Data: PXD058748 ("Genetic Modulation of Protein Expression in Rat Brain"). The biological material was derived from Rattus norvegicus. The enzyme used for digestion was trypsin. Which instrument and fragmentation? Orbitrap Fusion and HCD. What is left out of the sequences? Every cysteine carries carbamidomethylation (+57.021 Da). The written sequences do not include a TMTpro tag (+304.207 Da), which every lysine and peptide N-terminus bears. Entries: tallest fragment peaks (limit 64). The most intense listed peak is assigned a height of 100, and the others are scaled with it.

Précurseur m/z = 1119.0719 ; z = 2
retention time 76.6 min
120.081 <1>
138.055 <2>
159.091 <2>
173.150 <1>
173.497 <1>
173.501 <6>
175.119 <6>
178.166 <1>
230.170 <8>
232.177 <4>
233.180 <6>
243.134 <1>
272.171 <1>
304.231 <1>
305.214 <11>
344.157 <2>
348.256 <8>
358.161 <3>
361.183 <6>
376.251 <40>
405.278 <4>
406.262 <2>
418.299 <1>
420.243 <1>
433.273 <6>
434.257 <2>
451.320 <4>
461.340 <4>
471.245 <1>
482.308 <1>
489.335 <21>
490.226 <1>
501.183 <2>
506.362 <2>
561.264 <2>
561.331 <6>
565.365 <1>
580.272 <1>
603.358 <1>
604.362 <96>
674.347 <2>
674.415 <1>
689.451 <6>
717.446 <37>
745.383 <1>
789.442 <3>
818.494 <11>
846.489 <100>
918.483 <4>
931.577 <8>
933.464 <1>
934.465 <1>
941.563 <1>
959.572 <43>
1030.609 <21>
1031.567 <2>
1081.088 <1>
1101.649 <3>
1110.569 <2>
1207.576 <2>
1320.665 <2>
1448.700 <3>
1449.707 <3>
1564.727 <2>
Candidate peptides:
1) QQLDELSWSTALAEGER (confidence 0.90)
PTMs: only the fixed ones; Molecular formula: C90[13C]7H154N24[15N]2O34; Theoretical neutral mass: 2236.1296 Da; Mass error: -0.2 ppm; Backbone bonds with an ion: 13 of 16; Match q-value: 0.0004; Taxon: Rattus norvegicus; Neutral mass: 2236.129 Da
Peaks accounted for:
159.091  immonium W
175.119  y1
305.214  cleaved tag
344.157  y3-NH3
361.183  y3
405.278  a1
433.273  b1
490.226  y4
561.264  y5
561.331  b2
674.347  y6
674.415  b3
745.383  y7
789.442  b4
918.483  b5
933.464  y9
934.465  y9 isotope
1031.567  b6
1448.700  y13
1449.707  y13 isotope